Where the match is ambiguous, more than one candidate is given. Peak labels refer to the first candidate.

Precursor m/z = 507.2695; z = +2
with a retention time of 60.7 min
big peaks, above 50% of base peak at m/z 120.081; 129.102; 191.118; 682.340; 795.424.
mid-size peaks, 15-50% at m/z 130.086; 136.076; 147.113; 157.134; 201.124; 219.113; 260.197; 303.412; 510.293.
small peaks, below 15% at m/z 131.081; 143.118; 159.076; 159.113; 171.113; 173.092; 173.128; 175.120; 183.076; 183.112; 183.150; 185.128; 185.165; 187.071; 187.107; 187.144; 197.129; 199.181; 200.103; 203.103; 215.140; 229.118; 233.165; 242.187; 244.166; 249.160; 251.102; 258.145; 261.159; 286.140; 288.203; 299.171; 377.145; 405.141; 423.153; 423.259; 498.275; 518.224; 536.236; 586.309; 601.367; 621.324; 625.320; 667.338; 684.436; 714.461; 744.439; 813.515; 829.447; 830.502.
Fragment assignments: nothing assigned
Best hit: no peptide assigned
Measured neutral mass: 1012.524 Da

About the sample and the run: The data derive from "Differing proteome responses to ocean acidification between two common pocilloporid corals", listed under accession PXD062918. This sample is of Stylophora pistillata origin. Experimental condition: material: whole body tissue; treatment: seawater pCO2 ~480 ppm (control); time: 62 days; medium: seawater at 28 C; method: Q Exactive HF, label-free. Digest: trypsin. The technique used to fragment the peptides was HCD.